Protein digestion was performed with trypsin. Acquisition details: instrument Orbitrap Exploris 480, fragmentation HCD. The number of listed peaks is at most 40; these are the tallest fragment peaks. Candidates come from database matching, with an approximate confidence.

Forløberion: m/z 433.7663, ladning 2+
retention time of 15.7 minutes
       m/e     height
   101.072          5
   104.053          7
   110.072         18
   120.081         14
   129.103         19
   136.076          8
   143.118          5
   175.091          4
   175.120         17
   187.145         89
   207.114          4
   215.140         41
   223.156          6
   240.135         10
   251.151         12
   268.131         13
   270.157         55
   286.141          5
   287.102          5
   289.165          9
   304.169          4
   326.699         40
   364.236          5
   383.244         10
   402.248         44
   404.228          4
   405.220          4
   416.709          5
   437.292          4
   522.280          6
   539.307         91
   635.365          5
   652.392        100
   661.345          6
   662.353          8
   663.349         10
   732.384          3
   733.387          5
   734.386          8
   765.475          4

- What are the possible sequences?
  TLLHLNR
Reliability: 0.99

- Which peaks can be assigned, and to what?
  652.392: y5
539.307: y4
187.145: a2
270.157: y4 2+
402.248: y3
215.140: b2
326.699: y5 2+
110.072: immonium H
175.120: y1
251.151: int(LH)
383.244: y6 2+
289.165: y2
522.280: y4-NH3
223.156: int(LH-CO)
364.236: int(LLH)
635.365: y5-NH3
765.475: y6

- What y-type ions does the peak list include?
  y1, y2, y3, y4, y5 and y6.

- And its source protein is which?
  HMGL-like domain protein (DVU_0398, Q72F17, Nitratidesulfovibrio vulgaris), residues 2 to 8.

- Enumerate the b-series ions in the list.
  b2.